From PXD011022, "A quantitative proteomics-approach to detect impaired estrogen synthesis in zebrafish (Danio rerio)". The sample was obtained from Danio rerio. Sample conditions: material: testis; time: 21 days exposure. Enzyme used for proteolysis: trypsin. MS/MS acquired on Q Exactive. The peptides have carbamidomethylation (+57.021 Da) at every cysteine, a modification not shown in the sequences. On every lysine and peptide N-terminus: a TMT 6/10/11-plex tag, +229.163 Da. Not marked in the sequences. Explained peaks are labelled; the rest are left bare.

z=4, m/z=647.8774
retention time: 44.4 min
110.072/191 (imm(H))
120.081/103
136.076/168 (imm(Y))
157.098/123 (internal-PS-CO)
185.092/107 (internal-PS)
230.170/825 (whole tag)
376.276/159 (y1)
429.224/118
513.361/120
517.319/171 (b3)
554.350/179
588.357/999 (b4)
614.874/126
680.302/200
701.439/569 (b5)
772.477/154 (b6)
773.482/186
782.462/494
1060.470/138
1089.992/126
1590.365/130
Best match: LSSALAPSIYEHEDIKK [probable]
Formula: C109[13C]12H197N24[15N]3O34 | Calculated monoisotopic mass: 2587.4830 Da | Error: -1.0 ppm | Intensity explained: 64% | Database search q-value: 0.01 | From protein: DNA replication licensing factor MCM4 (mcm4, Q6NZV2) | Residues whose order the peaks leave open: L1-S3, P7-K16